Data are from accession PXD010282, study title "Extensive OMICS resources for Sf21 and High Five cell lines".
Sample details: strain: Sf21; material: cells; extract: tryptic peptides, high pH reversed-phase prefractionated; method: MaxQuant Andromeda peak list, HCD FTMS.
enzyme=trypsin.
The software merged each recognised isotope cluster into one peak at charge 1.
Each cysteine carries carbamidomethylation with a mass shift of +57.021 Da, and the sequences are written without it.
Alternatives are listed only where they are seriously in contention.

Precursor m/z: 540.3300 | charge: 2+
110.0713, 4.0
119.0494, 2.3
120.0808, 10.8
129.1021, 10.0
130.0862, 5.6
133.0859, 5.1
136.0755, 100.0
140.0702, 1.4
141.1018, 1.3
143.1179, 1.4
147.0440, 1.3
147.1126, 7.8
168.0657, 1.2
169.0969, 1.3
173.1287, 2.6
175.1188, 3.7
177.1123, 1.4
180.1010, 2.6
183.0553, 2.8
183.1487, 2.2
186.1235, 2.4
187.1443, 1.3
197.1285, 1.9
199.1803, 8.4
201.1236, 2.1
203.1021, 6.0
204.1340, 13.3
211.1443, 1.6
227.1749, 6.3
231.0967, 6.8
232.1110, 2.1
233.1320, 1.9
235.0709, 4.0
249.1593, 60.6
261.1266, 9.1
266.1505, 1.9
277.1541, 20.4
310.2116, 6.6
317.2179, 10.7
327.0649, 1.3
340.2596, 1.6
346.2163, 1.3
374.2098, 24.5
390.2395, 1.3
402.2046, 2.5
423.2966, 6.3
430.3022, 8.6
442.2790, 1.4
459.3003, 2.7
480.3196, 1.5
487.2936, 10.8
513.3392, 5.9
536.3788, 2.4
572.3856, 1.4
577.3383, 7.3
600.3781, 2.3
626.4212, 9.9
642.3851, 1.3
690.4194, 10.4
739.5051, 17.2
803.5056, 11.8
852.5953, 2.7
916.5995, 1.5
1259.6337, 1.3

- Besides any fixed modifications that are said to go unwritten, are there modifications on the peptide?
  Modified: yes (oxidation on M5).

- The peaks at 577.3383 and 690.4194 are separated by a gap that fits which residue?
  Difference 113.0811, in line with leucine or isoleucine (L/I) (residue mass 113.0841).

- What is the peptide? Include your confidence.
  YLLLM(+15.99)LLGK
Conf.: 99%

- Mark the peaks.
  * 129.1021 = y1-H2O
* 130.0862 = y1-NH3
* 136.0755 = imm. Y
* 147.1126 = y1
* 186.1235 = y2-H2O
* 199.1803 = int. LL-CO
* 204.1340 = y2
* 227.1749 = int. LL
* 233.1320 = int. LM(+15.99)-CO
* 249.1593 = a2
* 261.1266 = int. LM(+15.99)
* 277.1541 = b2
* 317.2179 = y3
* 340.2596 = int. LLL
* 374.2098 = int. LLM(+15.99)
* 390.2395 = b3
* 430.3022 = y4
* 487.2936 = int. LLLM(+15.99)
* 513.3392 = y5-CH4SO
* 577.3383 = y5
* 626.4212 = y6-CH4SO
* 690.4194 = y6
* 739.5051 = y7-CH4SO
* 803.5056 = y7
* 852.5953 = y8-CH4SO